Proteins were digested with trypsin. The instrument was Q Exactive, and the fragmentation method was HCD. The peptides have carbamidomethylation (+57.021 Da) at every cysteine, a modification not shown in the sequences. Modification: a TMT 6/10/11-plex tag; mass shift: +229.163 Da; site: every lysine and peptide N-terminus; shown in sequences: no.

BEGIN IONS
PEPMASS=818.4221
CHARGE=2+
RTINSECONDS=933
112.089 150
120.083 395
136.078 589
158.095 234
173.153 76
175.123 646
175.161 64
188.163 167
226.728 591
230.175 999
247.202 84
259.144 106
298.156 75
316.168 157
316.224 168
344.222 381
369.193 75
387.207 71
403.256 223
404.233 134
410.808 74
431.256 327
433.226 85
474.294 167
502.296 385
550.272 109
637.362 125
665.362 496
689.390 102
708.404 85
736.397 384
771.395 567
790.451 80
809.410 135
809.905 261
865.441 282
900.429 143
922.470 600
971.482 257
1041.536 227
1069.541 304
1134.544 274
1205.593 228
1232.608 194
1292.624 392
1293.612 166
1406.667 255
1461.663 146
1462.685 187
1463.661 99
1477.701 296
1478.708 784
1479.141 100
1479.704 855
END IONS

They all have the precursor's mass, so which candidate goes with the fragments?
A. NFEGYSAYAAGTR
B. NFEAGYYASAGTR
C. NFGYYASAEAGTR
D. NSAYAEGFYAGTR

D

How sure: high, 99%
Assignments:
112.089,R-NH3 immonium
120.083,F immonium
136.078,Y immonium
158.095,y1-NH3
175.123,y1
230.175,tag ion
259.144,y2-NH3
316.168,y3-NH3
316.224,a1
344.222,b1
387.207,y4-NH3
403.256,a2
404.233,y4
431.256,b2
474.294,a3
502.296,b3
550.272,y5-NH3
637.362,a4
665.362,b4
708.404,a5
736.397,b5
771.395,y7
809.410,precursor-H2O^2
809.905,precursor-NH3^2
865.441,b6
900.429,y8
922.470,b7
971.482,y9
1041.536,a8
1069.541,b8
1134.544,y10
1205.593,y11
1232.608,b9
1292.624,y12
1293.612,y12 M+1